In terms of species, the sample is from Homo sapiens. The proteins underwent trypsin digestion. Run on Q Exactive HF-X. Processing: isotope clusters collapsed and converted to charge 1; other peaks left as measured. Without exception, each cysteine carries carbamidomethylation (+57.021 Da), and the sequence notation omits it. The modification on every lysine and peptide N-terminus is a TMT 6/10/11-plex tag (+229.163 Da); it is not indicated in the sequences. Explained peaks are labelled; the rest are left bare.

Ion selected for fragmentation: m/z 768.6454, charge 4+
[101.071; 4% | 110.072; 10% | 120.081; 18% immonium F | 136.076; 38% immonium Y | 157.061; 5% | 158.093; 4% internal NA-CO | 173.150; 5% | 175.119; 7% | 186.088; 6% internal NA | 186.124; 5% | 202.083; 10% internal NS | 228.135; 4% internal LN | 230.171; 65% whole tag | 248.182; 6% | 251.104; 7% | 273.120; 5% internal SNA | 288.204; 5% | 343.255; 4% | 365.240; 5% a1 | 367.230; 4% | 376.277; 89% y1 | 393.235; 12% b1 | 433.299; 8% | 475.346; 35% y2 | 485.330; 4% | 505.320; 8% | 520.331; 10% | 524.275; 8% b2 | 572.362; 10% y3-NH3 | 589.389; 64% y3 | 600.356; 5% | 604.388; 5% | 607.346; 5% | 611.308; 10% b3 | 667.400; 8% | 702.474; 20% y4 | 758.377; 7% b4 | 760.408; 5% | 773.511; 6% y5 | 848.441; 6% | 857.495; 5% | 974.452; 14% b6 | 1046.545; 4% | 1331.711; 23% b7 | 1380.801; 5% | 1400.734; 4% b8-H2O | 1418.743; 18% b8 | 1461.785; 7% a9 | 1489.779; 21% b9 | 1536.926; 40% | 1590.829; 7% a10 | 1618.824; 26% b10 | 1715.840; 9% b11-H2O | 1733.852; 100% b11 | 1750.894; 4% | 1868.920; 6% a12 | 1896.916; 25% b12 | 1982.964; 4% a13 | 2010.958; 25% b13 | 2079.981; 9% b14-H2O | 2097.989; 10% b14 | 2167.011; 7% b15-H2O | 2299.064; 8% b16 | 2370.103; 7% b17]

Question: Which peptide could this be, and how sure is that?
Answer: YMSFTDKSAEDYNSSNALNVK, secure, 99%

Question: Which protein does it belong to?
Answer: Serine/threonine-protein kinase PAK 1 (PAK1, Q13153), residues 142 to 162.

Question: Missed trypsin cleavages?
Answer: The number of missed sites is 1: after K7.